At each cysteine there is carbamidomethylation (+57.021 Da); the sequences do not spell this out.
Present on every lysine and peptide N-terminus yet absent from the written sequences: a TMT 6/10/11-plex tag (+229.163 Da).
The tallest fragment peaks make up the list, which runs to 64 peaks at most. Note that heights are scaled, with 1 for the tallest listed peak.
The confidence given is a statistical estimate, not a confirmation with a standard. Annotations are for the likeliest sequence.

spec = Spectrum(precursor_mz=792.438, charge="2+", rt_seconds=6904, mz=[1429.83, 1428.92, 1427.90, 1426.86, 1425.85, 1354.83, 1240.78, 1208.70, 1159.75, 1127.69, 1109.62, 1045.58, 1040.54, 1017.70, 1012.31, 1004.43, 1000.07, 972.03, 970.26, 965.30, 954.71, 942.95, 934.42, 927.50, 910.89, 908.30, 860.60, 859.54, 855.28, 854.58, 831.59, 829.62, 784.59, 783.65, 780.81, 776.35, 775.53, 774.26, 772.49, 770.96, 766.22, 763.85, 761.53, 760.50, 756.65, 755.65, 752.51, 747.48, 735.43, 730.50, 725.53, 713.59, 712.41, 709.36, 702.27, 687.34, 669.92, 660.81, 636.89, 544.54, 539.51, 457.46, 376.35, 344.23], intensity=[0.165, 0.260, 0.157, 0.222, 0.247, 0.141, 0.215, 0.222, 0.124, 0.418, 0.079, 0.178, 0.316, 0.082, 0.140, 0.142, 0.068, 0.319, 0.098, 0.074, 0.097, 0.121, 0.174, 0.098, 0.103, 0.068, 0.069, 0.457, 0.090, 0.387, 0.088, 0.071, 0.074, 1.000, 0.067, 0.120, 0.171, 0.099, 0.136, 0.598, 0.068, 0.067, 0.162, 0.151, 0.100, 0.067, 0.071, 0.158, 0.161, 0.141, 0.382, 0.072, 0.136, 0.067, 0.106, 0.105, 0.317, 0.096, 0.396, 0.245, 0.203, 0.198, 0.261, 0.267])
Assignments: y1+ = 376.35; y2+ = 539.51; y3+ = 725.53; y4+ = 854.58; y5+ = 1040.54; y6+ = 1127.69; y7+ = 1240.78; b1+ = 344.23; b2+ = 457.46; b3+ = 544.54; b4+ = 730.50; b5+ = 859.54; b6+ = 1045.58; b7+ = 1208.70; y6-H2O+ = 1109.62; b4-H2O+ = 712.41; a5+ = 831.59; parent-H2O++ = 783.65; b5+ isotope = 860.60
Candidate peptides:
1) NLSWEWYK (0.99)
PTMs: only the fixed ones
Share of listed intensity explained: 45%
Bonds covered: 7 of 7
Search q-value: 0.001
Protein's organism: Mus musculus
Precursor neutral mass: 1582.861 Da

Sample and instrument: The sample was prepared from Mus musculus. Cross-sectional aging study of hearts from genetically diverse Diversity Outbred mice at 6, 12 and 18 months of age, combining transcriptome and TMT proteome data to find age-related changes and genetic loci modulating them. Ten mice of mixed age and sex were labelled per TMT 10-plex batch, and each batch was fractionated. Sample details: strain: Diversity Outbred; material: heart; mixed in run: 10 mice of ages 6, 12 and 18 months, both sexes. Protease for the digest: trypsin. The instrument in this experiment was Orbitrap Fusion; ions were fragmented by CID. The fragment scans are low resolution (about ±0.5 m/z).